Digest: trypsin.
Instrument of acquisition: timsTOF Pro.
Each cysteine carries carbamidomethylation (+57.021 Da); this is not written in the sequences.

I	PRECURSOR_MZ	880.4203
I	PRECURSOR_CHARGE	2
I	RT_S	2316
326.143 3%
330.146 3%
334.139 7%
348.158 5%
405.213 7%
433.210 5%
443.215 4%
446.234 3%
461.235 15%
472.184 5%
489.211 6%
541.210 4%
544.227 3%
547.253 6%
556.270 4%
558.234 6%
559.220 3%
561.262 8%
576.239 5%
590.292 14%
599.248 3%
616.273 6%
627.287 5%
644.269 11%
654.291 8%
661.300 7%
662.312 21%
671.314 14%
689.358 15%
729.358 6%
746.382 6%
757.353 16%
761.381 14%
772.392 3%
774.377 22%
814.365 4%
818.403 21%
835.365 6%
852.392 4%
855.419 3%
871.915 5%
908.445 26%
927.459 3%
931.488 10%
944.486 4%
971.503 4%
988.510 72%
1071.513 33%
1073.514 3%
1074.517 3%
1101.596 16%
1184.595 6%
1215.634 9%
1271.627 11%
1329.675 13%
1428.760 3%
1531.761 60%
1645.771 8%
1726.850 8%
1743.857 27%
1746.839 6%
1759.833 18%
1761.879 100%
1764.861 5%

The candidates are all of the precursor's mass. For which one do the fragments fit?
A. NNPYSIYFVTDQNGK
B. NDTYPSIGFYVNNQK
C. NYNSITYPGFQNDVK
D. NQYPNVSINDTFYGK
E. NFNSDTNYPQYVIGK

A

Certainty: 0.99
Assignments:
446.234,y4
561.262,y5
662.312,y6
761.381,y7
908.445,y8
1071.513,y9
1184.595,y10
1271.627,y11
1531.761,y13
1645.771,y14
326.143,b3
489.211,b4
576.239,b5
852.392,b7
544.227,y5-NH3
472.184,b4-NH3
558.234,b5-H2O
559.220,b5-NH3
671.314,b6-H2O
835.365,b7-NH3
871.915,precursor-NH3^2+
1759.833,precursor
330.146,int. PYS-H2O
348.158,int. PYS